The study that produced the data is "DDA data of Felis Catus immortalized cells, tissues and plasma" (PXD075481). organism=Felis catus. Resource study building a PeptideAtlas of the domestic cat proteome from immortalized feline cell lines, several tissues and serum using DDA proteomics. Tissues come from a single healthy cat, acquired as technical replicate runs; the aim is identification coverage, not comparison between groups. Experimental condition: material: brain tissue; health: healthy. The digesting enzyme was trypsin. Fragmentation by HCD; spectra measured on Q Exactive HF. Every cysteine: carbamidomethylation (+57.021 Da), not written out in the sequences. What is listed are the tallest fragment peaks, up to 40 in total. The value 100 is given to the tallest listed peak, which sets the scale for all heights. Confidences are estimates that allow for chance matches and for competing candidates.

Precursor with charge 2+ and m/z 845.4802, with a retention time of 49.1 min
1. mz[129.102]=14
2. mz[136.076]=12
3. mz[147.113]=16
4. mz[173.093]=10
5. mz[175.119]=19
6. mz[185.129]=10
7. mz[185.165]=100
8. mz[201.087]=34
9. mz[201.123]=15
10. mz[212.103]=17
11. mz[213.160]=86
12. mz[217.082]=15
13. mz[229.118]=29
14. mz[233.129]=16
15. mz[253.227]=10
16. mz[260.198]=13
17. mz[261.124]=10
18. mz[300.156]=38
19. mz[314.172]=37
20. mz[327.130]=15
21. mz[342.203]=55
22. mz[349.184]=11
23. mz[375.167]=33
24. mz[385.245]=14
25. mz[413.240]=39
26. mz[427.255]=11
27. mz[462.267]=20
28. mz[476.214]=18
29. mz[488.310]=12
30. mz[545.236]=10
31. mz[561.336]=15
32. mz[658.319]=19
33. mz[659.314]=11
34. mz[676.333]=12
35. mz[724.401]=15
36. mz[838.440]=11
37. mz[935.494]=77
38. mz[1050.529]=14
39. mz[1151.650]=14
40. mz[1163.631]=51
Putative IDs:
- LVEALPYNTSLVELK isolated at M+1 (90%)
Modifications: none; Formula: C78H129N17O24; Share of listed intensity explained: 56%; Measured neutral mass: 1688.946 Da (M+1 peak); Residues the ladder does not order: L1-V2, P6-L11, V12-E13
Assignments: y1+ at 147.113; y2+ at 260.198; y4+ at 488.310; y10+ at 1163.631; b2+ at 213.160; b3+ at 342.203; b4+ at 413.240; y1-H2O+ at 129.102; a2+ at 185.165; a4+ at 385.245; int(VEA) at 300.156; int(EAL) at 314.172; int(PYN) at 375.167; int(PYNT) at 476.214; int(PYNTSL) at 676.333; imm. Y at 136.076